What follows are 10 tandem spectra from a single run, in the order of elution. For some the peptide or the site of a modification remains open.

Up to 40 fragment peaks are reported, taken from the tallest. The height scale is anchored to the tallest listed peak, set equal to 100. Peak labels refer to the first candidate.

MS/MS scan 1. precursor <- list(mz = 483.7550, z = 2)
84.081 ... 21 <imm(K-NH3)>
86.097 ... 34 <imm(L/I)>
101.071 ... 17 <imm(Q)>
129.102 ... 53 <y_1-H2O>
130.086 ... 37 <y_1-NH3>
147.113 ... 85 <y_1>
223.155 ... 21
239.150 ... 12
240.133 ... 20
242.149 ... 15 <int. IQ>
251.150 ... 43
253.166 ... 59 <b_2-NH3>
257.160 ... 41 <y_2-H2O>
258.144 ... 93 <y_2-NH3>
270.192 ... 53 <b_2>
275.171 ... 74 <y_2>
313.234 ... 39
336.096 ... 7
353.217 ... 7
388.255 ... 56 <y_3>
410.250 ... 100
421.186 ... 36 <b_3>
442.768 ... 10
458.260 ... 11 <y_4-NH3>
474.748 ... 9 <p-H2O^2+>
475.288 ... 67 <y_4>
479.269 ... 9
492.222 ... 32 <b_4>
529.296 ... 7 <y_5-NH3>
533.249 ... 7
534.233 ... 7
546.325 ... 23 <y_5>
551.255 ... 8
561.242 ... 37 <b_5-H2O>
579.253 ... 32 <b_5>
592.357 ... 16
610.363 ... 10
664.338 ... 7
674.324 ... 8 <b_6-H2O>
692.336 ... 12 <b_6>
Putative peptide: LRC(triox)ASIQK (90%)
Bonds covered: 6 of 7; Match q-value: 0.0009

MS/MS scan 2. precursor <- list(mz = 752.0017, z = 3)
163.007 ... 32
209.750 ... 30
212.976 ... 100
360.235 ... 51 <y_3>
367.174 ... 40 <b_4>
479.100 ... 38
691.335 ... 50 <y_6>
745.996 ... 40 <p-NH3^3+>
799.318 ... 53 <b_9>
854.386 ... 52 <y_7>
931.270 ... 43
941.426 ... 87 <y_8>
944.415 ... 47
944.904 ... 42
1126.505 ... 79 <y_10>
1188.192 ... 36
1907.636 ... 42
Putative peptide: ATGHSGGGC(pam)ISQGQSYDTDKGR at M+1 (55%); or ATGHSGGGC(pam)ISQ(deam)GQSYDTDKGR (35%)

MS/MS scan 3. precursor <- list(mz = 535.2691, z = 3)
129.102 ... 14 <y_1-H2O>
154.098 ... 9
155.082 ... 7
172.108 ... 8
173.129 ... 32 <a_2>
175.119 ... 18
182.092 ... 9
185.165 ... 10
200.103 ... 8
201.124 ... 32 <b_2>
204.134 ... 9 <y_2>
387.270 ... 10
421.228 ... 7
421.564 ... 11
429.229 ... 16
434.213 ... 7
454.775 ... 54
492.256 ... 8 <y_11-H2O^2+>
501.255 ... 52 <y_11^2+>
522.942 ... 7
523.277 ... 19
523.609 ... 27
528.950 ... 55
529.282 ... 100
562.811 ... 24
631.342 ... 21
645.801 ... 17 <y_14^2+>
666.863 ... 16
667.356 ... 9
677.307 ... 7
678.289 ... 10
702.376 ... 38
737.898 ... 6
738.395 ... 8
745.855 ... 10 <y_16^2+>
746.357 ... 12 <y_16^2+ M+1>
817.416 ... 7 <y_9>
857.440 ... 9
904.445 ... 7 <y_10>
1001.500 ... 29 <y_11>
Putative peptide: ISLSSDPSGGANKAN(deam)GK (45%); or ISLSSDPSGGAN(deam)KANGK (10%); or something unlisted (45%)

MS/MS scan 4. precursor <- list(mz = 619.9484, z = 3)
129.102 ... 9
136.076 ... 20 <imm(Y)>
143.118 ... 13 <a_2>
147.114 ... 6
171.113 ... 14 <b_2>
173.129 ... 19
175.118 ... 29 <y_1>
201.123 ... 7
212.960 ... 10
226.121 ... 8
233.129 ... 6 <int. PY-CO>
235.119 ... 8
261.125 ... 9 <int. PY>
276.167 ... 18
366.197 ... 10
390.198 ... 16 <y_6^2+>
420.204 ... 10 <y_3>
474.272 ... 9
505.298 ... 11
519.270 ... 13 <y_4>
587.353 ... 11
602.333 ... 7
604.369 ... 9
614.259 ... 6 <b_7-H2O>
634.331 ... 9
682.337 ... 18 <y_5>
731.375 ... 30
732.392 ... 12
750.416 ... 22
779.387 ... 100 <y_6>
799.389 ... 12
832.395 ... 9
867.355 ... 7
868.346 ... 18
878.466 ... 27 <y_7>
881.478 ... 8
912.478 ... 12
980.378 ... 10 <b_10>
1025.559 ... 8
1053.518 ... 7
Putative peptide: VAGGMESM(ox)SNVPYVMNR (80%); or VAGGM(ox)ESMSNVPYVMNR (10%)

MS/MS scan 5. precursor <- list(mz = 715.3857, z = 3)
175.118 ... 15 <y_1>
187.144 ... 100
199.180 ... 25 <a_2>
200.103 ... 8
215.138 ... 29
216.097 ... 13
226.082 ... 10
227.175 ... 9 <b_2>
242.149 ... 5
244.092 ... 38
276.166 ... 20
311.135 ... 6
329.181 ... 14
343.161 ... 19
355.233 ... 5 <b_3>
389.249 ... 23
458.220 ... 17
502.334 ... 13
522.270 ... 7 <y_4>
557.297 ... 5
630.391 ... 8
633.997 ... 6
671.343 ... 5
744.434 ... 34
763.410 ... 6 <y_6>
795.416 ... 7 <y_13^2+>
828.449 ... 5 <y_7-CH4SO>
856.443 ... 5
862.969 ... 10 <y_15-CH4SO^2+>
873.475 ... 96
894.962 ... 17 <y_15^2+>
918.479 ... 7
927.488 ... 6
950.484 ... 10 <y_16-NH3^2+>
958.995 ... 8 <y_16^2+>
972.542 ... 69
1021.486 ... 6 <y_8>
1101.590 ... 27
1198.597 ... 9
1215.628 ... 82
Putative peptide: LLQAQLQAQKEELQSLM(ox)R at M+1 (85%); or something unlisted (15%)
Bonds covered: 7 of 17; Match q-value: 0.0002

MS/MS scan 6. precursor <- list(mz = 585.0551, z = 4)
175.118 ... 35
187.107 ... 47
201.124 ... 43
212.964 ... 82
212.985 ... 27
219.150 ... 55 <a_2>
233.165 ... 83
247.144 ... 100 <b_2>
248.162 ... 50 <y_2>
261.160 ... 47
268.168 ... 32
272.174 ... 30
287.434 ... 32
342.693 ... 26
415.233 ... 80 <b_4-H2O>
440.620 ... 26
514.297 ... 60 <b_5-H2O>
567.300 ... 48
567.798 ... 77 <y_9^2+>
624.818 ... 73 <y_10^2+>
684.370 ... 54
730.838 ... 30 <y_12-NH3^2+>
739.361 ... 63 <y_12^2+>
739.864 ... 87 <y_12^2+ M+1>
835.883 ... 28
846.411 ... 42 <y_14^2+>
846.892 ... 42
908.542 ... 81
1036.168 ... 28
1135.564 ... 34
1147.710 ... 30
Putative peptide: VFVSVLDVNDNPPRFPYETK at M+1 (90%)
Bonds covered: 6 of 19; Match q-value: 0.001

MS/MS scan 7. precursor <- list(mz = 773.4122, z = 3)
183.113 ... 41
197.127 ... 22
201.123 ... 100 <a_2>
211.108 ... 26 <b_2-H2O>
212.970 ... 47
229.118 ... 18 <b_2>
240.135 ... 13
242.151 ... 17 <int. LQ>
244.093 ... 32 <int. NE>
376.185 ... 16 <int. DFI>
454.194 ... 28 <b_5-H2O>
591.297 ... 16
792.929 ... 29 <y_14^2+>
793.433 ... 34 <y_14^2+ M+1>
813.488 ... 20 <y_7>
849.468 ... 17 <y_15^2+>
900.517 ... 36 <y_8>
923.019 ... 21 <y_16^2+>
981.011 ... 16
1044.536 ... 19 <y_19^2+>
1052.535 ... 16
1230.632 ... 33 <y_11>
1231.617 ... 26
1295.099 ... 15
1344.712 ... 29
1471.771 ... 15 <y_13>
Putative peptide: EVGADFILQISNESPQEIAKK at M+2 (90%)
Bonds covered: 8 of 20; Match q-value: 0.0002

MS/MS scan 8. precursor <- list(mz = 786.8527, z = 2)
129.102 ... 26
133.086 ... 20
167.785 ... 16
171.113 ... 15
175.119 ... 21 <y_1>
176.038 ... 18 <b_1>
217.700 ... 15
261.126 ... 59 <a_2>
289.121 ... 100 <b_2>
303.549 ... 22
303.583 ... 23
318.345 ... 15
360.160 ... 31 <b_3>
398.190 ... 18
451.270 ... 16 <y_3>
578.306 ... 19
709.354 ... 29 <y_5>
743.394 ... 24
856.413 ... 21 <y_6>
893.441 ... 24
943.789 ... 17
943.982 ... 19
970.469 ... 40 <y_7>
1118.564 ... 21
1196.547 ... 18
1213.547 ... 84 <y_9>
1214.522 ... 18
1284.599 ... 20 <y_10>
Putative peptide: (fo)-M(ox)LANENFEEYLR (90%)
Bonds covered: 8 of 11; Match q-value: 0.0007

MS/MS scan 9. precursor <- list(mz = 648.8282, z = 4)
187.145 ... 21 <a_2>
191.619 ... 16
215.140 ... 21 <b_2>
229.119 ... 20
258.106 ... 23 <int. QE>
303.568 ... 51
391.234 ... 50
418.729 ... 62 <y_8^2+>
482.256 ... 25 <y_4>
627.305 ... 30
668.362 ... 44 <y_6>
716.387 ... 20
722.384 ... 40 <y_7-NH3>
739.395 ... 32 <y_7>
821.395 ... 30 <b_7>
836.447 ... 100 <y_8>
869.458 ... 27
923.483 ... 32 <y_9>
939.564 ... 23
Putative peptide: TIKDFESVNTYLQESPASVFTSK at M+1 (90%)
Bonds covered: 7 of 22; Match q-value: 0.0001

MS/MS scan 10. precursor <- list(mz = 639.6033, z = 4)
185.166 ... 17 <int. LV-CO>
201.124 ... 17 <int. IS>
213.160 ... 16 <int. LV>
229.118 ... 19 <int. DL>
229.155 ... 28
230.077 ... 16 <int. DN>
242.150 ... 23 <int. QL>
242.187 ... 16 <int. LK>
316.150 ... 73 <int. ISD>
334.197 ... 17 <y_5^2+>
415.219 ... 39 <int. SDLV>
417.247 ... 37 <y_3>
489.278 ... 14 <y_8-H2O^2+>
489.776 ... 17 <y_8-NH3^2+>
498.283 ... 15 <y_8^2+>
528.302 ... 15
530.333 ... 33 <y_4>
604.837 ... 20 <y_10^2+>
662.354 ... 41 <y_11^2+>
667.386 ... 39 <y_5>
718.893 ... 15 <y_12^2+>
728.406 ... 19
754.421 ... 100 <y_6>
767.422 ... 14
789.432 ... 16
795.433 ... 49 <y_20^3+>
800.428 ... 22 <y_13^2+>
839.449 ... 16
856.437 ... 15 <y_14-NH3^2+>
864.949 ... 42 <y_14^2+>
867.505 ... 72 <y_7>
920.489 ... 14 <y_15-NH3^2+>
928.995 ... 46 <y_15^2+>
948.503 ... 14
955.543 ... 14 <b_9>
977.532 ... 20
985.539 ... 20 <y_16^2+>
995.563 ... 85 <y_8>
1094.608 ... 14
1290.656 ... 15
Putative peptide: GISDLVLKEYLDNVQLSHILER at M+1 (99%)
Bonds covered: 14 of 21; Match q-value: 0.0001

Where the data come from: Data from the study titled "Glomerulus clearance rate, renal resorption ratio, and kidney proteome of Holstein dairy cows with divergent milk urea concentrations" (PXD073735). Taxonomy: Bos taurus. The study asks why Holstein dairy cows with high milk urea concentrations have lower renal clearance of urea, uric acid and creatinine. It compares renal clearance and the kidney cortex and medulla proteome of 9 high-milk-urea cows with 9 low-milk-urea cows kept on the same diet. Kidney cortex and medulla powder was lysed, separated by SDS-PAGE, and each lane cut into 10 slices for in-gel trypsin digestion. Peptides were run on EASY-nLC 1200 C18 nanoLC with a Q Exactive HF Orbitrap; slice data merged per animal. Recorded for this sample: strain: German Holstein; material: kidney cortex and medulla; medium: total mixed ration, 15% crude protein. Digestion was done with trypsin. Instrument | Q Exactive HF.